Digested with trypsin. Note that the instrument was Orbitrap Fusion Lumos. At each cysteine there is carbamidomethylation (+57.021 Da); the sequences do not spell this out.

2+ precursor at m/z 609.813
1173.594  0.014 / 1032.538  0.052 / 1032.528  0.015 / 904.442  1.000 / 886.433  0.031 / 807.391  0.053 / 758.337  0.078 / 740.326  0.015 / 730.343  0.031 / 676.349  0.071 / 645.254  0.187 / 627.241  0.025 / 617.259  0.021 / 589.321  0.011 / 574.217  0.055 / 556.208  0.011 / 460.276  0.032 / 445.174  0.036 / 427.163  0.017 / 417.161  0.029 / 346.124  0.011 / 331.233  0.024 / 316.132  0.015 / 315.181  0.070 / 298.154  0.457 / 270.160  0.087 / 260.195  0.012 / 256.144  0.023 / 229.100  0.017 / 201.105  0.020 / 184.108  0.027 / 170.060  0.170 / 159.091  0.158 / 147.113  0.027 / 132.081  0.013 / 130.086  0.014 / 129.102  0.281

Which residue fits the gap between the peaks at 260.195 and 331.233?
For a gap of 71.038, the match is alanine (A), with residue mass 71.037.

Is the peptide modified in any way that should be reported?
No.

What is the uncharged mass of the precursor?
Result 1217.611 Da; calc: (m/z − 1.00728) × 2.

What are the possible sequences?
WKPMSEEAIK - 99%

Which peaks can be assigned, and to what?
| m/z | ion |
|---|---|
| 129.102 | y1-H2O |
| 130.086 | y1-NH3 |
| 147.113 | y1 |
| 159.091 | immonium W |
| 201.105 | int. PM-CO |
| 229.100 | int. PM |
| 260.195 | y2 |
| 298.154 | b2-NH3 |
| 315.181 | b2 |
| 316.132 | int. PMS |
| 331.233 | y3 |
| 346.124 | int. SEE |
| 417.161 | int. SEEA |
| 445.174 | int. PMSE |
| 460.276 | y4 |
| 574.217 | int. PMSEE |
| 589.321 | y5 |
| 645.254 | int. PMSEEA |
| 676.349 | y6 |
| 807.391 | y7 |
| 886.433 | y8-H2O |
| 904.442 | y8 |
| 1032.538 | y9 |

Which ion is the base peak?
The signal at m/z 904.442 is annotated y8: the last 8 residues (PMSEEAIK), charge 1+.

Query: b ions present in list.
b2.